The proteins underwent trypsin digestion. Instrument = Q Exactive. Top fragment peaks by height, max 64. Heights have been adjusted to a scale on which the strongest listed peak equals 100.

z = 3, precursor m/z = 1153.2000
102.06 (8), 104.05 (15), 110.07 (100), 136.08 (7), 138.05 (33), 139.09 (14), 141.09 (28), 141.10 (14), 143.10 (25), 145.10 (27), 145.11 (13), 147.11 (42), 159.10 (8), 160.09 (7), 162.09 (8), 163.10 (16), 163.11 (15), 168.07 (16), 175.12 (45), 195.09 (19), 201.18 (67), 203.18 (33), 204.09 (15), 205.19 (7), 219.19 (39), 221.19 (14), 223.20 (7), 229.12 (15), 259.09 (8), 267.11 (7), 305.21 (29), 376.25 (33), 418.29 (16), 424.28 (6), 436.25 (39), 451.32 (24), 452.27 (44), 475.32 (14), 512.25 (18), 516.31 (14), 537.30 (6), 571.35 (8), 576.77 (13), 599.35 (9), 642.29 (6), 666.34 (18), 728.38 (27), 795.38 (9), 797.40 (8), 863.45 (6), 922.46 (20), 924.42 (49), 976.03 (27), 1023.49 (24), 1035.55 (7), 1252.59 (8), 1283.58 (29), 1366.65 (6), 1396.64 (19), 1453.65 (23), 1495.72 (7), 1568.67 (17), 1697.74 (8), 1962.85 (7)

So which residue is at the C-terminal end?
Arginine (R)

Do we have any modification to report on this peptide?
Yes, it is modified: an iTRAQ 8-plex tag on the N-terminus and carbamidomethylation on C19.

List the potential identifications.
(+304.21)-MTEEEVEMLVAGHEDSNGC(+57.02)INYEELVR
Probability: 0.99

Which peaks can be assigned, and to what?
* 110.07 = H immonium
* 924.42 = b5
* 175.12 = y1
* 436.25 = b1
* 305.21 = cleaved tag
* 1283.58 = b8
* 1023.49 = b6
* 1453.65 = y12
* 922.46 = y7
* 1396.64 = b9
* 666.34 = b3
* 1568.67 = y13
* 104.05 = M immonium
* 516.31 = y4
* 795.38 = b4
* 1252.59 = y10
* 1697.74 = y14
* 102.06 = E immonium
* 1962.85 = y17
* 136.08 = Y immonium
* 1035.55 = y8
* 1495.72 = b10
* 1366.65 = y11
* 537.30 = b2

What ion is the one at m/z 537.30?
The peak at m/z 537.30 comes from b2, that is, the first 2 residues (MT), charge 1+.

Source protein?
Isoform Smooth muscle of Myosin light polypeptide 6 (MYL6, P60660-2), residues 120 to 146.

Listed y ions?
y1, y4, y7, y8, y10, y11, y12, y13, y14 and y17.